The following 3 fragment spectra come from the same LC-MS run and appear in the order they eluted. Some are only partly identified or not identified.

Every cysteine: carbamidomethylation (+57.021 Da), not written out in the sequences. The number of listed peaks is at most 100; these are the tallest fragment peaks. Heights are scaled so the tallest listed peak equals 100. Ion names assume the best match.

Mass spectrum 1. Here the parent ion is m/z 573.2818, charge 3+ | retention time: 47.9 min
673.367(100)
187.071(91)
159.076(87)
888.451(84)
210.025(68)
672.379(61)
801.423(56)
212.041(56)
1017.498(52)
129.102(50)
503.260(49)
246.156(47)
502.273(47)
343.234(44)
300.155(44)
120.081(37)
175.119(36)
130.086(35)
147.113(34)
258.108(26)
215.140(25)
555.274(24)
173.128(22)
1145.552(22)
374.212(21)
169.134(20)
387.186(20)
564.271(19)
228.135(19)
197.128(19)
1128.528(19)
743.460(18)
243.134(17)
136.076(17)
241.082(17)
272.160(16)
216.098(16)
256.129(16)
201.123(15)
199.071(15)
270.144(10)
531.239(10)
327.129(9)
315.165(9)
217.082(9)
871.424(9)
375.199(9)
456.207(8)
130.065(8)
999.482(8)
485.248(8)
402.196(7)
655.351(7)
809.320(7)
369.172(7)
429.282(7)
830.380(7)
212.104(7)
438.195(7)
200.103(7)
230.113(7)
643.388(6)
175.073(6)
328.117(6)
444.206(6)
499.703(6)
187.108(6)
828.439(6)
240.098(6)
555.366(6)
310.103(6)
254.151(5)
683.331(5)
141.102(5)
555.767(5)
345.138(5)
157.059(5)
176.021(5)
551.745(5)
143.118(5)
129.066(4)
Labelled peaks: y1+ = 175.119, y2+ = 246.156, y3+ = 374.212, y4+ = 502.273, y6+ = 672.379, y7+ = 801.423, y8+ = 888.451, y9+ = 1017.498, b2+ = 187.071, b3+ = 300.155, b4+ = 387.186, b8+ = 830.380, y4-NH3+ = 485.248, y6-NH3+ = 655.351, y8-NH3+ = 871.424, y9-H2O+ = 999.482, y10-H2O++ = 564.271, b4-H2O+ = 369.172, b5-H2O+ = 456.207, b6-H2O+ = 555.274, b7-H2O+ = 683.331, a2+ = 159.076, a3+ = 272.160, internal-SS-H2O = 157.059, internal-LS-CO = 173.128, internal-SS = 175.073, internal-SV = 187.108, internal-ES-H2O = 199.071, internal-AQ = 200.103, internal-LS = 201.123, internal-ES = 217.082, internal-VQ = 228.135, internal-QE-CO = 230.113, internal-QE-H2O = 240.098, internal-QE = 258.108, internal-SVQ = 315.165, internal-QES-H2O = 327.129, internal-QES = 345.138, internal-SSVQ = 402.196, internal-SVQE = 444.206
Top hit: DALSSVQESQ(deam)VAQQAR, 0.80; DALSSVQESQVAQ(deam)QAR, 0.10; DALSSVQESQVAQQ(deam)AR, 0.05
Same sequence; the site is what is uncertain.
Species: Homo sapiens

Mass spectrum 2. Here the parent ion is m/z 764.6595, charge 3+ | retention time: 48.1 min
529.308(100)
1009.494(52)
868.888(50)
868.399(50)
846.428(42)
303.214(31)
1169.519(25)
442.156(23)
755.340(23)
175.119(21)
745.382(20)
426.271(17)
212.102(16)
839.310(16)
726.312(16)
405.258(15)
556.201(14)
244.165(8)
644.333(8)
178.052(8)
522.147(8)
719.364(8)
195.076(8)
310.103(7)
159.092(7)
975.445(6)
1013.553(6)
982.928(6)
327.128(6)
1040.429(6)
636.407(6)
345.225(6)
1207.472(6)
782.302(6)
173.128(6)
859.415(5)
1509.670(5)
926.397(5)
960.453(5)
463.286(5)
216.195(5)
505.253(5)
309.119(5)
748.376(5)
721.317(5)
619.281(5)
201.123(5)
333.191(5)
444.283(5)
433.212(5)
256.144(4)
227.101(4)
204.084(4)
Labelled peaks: y1+ = 175.119, y2+ = 303.214, y4+ = 529.308, y5+ = 644.333, y6+ = 745.382, y7+ = 846.428, y8+ = 1009.494, y8++ = 505.253, y9+ = 1169.519, y12+ = 1509.670, y12++ = 755.340, y14++ = 868.399, y16++ = 982.928, y17++ = 1040.429, y18+++ = 726.312, b2+ = 212.102, b3+ = 327.128, b5+ = 556.201, b7+ = 782.302, b8+ = 839.310, b2-NH3+ = 195.076, b3-H2O+ = 309.119, b3-NH3+ = 310.103, internal-PQ(deam) = 227.101, internal-PDND = 442.156, Imm-W = 159.092
Top hit: NPDNDPQ(deam)GPWCYTTDPEKR picked at isotope +1, 0.90
Molecular formula: C97H139N27O36S
Cleavages seen: 14 of 18
Species: Homo sapiens

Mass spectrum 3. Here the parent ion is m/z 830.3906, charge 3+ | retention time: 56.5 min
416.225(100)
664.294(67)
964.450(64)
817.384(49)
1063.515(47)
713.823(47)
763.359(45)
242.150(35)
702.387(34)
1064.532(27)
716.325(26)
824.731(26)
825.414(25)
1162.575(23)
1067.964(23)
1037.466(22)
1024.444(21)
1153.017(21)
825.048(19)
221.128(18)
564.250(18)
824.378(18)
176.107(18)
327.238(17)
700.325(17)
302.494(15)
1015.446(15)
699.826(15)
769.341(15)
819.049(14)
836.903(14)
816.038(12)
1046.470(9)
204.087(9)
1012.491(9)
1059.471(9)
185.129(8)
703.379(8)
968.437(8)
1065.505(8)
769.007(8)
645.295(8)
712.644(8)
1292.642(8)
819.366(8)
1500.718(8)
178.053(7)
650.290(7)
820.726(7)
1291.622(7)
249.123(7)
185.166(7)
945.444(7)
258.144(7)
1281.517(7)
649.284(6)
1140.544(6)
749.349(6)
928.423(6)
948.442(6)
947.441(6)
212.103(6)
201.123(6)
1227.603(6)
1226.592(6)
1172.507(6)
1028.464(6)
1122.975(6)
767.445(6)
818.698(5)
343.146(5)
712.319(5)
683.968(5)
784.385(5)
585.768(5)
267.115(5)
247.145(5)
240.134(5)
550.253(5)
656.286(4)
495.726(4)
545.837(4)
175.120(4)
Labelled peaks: y1+ = 175.120, y4+ = 416.225, y6+ = 645.295, y7+ = 716.325, y8+ = 817.384, y9+ = 964.450, y10+ = 1063.515, y11+ = 1162.575, y12+ = 1291.622, y18++ = 1024.444, y19++ = 1067.964, y21++ = 1153.017, b2+ = 185.129, b3+ = 242.150, b9++ = 495.726, b10++ = 564.250, b12++ = 664.294, b13++ = 713.823, b14++ = 763.359, b15++ = 836.903, b19++ = 1037.466, y10-NH3+ = 1046.470, y18-H2O++ = 1015.446, y19-NH3++ = 1059.471, b19-H2O++ = 1028.464, parent-H2O+++ = 824.378, parent-NH3+++ = 824.731, internal-IS = 201.123, internal-FT-CO = 221.128, internal-GIS-H2O = 240.134, internal-VF = 247.145, internal-FT = 249.123, internal-GIS = 258.144
Top hit: ALGISPFHEHAEVVFTANDSGPR + a potassium ion in place of a proton (+37.956 Da) (site open), 0.90
Species: Homo sapiens

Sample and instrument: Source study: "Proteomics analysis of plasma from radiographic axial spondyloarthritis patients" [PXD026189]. The sample is from Homo sapiens. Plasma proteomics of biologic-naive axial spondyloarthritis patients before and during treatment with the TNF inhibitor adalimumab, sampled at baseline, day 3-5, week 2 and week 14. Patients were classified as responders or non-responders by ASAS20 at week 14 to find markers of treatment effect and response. Sample conditions: material: depleted plasma; treatment: adalimumab; clinical group: axial spondyloarthritis, responder. Digestion enzyme: trypsin. MS/MS acquired on Q Exactive HF.